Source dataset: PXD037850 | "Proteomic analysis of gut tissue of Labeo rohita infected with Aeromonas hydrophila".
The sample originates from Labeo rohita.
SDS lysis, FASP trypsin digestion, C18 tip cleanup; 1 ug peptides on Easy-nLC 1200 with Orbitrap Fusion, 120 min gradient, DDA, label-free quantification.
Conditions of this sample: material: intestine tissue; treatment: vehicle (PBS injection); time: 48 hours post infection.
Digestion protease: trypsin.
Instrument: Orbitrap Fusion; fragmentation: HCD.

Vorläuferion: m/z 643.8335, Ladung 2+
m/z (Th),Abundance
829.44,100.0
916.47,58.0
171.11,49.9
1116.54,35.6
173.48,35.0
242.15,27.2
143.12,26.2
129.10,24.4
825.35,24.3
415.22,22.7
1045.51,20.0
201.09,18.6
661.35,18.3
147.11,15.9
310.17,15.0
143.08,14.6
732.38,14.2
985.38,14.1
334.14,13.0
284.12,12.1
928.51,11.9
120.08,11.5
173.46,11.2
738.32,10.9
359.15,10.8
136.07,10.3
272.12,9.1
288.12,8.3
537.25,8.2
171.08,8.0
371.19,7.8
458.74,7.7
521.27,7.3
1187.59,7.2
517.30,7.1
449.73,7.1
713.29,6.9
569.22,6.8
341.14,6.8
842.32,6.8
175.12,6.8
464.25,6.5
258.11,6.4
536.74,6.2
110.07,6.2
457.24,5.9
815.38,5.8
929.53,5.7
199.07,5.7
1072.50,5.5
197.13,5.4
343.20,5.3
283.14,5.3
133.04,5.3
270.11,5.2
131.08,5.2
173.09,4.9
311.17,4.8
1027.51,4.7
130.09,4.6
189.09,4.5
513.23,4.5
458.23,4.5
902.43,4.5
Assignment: VAAESPAGSAEGLK [99%]
Modifications: none; Calculated mass: 1285.6514 Da; Precursor error: +0.8 ppm; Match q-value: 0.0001; Order taken from the database: G8-S9, A10-L13
Ion assignments: 147.11 y1; 517.30 y5; 661.35 y7; 732.38 y8; 829.44 y9; 415.22 y9++; 916.47 y10; 458.74 y10++; 1045.51 y11; 1116.54 y12; 1187.59 y13; 171.11 b2; 242.15 b3; 371.19 b4; 458.23 b5; 129.10 y1-H2O; 130.09 y1-NH3; 449.73 y10-H2O++; 1027.51 y11-H2O; 143.12 a2; 343.20 a4; 143.08 int AA; 173.09 int AE-CO; 201.09 int AE; 258.11 int AEG; 270.11 int AES-H2O; 272.12 int AAE; 288.12 int AES; 359.15 int AAES; 513.23 int PAGSAE